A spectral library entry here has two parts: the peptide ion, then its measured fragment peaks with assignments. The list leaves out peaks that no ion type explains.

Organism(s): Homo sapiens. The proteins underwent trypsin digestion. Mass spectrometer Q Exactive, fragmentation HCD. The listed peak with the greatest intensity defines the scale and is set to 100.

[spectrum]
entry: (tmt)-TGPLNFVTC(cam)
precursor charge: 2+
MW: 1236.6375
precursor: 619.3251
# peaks
712.419, int 100 [b5]
179.049, int 61 [y1]
120.081, int 56 [imm. F]
280.096, int 40 [y2]
230.170, int 39 [tag ion]
859.488, int 36 [b6]
831.493, int 35 [a6]
598.376, int 28 [b4]
388.240, int 25 [b2]
684.425, int 17 [a5]
570.382, int 14 [a4]
331.218, int 14 [b1]
133.043, int 10 [imm. C(cam)]
930.559, int 7 [a7]
958.557, int 7 [b7]
262.086, int 7 [y2-H2O]
201.124, int 5 [VT internal]
485.291, int 4 [b3]
How sure: 99%

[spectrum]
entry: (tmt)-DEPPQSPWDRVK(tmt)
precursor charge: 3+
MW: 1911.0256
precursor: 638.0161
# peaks
474.239, int 100 [b2]
230.170, int 60 [tag ion]
345.197, int 59 [b1]
316.226, int 57 [y3 2+]
719.905, int 51 [y10 2+]
446.245, int 36 [a2]
376.275, int 36 [y1]
571.292, int 25 [b3]
671.377, int 23 [y9 2+]
475.344, int 22 [y2]
1341.745, int 17 [y9]
784.425, int 16 [y11 2+]
729.447, int 14 [y4-NH3]
631.445, int 14 [y3]
796.403, int 11 [b5]
1012.577, int 11 [y6-NH3]
1029.605, int 6 [y6]
883.439, int 6 [b6]
614.418, int 6 [y3-NH3]
711.396, int 5 [y10-NH3 2+]
865.425, int 5 [b6-H2O]
How sure: 99%

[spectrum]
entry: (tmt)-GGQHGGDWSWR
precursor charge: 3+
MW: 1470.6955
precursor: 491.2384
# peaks
472.272, int 100 [b3]
230.170, int 66 [tag ion]
444.277, int 61 [a3]
344.213, int 38 [b2]
634.310, int 35 [y4]
159.092, int 35 [imm. W]
175.119, int 32 [y1]
863.381, int 28 [y7]
305.169, int 16 [b4 2+]
316.218, int 13 [a2]
419.704, int 12 [b7 2+]
158.092, int 12 [y1-NH3]
287.191, int 12 [b1]
274.118, int 11 [WS internal]
806.358, int 11 [y6]
448.230, int 10 [y3]
344.172, int 9 [y2-NH3]
361.198, int 6 [y2]
195.088, int 6 [HG internal]
246.124, int 6 [WS-CO internal]
How sure: 99%